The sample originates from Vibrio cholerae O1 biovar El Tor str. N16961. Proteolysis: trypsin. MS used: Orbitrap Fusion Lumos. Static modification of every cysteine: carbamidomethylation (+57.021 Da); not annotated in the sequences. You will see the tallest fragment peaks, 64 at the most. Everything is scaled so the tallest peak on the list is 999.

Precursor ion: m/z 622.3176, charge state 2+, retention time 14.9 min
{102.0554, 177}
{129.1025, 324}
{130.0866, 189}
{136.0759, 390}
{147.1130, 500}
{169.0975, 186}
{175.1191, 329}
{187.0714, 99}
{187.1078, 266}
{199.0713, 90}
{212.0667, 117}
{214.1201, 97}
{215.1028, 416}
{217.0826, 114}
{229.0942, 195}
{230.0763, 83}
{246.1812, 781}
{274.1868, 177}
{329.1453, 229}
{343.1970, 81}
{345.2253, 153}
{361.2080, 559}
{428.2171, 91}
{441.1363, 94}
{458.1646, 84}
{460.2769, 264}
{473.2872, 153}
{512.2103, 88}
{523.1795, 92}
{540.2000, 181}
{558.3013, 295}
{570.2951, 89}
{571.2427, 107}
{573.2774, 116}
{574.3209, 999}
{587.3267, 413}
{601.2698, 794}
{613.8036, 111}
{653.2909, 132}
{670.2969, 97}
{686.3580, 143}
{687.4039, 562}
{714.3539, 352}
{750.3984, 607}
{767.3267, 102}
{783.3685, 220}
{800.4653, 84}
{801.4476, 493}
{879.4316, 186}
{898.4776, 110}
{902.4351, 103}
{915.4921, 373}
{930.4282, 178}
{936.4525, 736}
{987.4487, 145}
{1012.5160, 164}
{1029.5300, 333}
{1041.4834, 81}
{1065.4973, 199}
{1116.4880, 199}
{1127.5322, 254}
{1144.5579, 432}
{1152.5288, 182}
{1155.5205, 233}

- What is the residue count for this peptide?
  The peptide is 11 residues long.

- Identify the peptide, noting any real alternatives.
  1. VDNNNINVDVK, 0.99

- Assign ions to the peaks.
  147.1130 (y1); 246.1812 (y2); 361.2080 (y3); 460.2769 (y4); 574.3209 (y5); 687.4039 (y6); 801.4476 (y7); 915.4921 (y8); 1029.5300 (y9); 1144.5579 (y10); 215.1028 (b2); 329.1453 (b3); 129.1025 (y1-18); 130.0866 (y1-17); 343.1970 (y3-18); 1012.5160 (y9-17); 1127.5322 (y10-17); 540.2000 (b5-17); 653.2909 (b6-17); 767.3267 (b7-17); 187.1078 (a2); 613.8036 (parent-17(2+)); 214.1201 (int(NV)); 229.0942 (int(NN)); 230.0763 (int(DN)); 428.2171 (int(NVDV)); 458.1646 (int(DNNN))
Probably mixed in: SRGNGELSEGEYNQAVR [z=3] - 175.1191 (y1); 274.1868 (y2); 345.2253 (y3); 587.3267 (y5); 601.2698 (b6); 714.3539 (b7); 879.4316 (y7); 930.4282 (b9); 936.4525 (y8); 987.4487 (b10); 1065.4973 (y9); 1116.4880 (b11); 1152.5288 (y10)